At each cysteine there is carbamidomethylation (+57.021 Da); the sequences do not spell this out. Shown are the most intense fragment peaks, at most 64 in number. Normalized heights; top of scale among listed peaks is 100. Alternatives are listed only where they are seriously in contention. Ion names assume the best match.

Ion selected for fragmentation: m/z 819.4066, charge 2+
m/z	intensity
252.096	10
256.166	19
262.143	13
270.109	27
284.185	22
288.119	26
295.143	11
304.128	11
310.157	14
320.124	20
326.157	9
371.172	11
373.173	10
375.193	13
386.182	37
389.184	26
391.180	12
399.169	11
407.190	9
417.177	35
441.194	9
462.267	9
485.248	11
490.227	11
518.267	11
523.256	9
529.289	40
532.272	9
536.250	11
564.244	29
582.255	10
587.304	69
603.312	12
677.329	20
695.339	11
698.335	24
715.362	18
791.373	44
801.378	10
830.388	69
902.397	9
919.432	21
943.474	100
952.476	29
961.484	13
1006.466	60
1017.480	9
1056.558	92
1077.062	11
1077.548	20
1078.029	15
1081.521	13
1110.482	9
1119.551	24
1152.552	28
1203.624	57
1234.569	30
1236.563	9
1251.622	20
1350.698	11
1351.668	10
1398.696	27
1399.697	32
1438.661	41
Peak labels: 262.143 -> y2 +DK; 391.180 -> y3 +E; 587.304 -> y5 +PV; 715.362 -> y6 +Q; 830.388 -> y7 +D; 943.474 -> y8 +I; 1056.558 -> y9 +L; 1203.624 -> y10 +F; 1350.698 -> y11 +F; 288.119 -> b3 +EGT; 582.255 -> b5 +FF; 695.339 -> b6 +L; 373.173 -> y3-H2O; 698.335 -> y6-NH3; 270.109 -> b3-H2O; 417.177 -> b4-H2O; 564.244 -> b5-H2O; 677.329 -> b6-H2O; 295.143 -> int(FF)
Peptide candidates:
1. EGTFFLIDQPVEDK, probability 0.99
Modifications: none; Cleavages seen: 9 of 13; Organism: Myxococcus xanthus; Residues the ladder does not order: E1-T3, P10-V11, D13-K14

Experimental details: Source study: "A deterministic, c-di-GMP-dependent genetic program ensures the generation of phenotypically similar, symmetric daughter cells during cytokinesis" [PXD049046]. Sampled organism(s): Myxococcus xanthus. Experimental condition: material: cells; treatment: biotin 100 µM and cephalexin 35 µg/ml; time: 4 h; medium: 1% CTT liquid medium; extract: streptavidin enrichment of biotinylated proteins, on-bead tryptic digest. Proteins were digested with trypsin. For these measurements the instrument was Orbitrap Exploris 480 and fragmentation was done by HCD.